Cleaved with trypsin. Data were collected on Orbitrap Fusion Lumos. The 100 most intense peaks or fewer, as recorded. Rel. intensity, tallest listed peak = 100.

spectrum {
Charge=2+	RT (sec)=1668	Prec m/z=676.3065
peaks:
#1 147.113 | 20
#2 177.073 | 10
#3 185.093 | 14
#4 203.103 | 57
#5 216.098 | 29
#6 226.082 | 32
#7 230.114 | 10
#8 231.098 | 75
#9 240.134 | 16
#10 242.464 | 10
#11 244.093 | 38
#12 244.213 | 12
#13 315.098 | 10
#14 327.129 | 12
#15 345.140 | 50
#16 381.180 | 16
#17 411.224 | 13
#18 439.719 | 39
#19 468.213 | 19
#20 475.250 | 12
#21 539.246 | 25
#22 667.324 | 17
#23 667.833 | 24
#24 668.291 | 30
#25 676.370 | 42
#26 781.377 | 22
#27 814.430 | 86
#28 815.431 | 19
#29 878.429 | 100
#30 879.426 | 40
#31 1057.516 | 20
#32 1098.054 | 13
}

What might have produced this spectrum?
{"TENEPIEASM[Oxidation]SK": "99%"}

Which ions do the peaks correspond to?
mz,ion
147.113,y1+
381.180,y3+
468.213,y4+
539.246,y5+
668.291,y6+
781.377,y7+
878.429,y8+
439.719,y8++
231.098,b2+
345.140,b3+
475.250,y5-CH4SO+
814.430,y8-CH4SO+
1057.516,y10-CH4SO+
327.129,b3-H2O+
203.103,a2+
216.098,internal EN-CO
226.082,internal EN-H2O
244.093,internal EN
411.224,internal PIEA
815.431,y8-CH4SO+ isotope
879.426,y8+ isotope

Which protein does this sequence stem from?
Regulator of nonsense transcripts, putative (EHI_035550, C4LXY5), residues 344 to 355.

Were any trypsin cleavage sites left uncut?
Count: 0.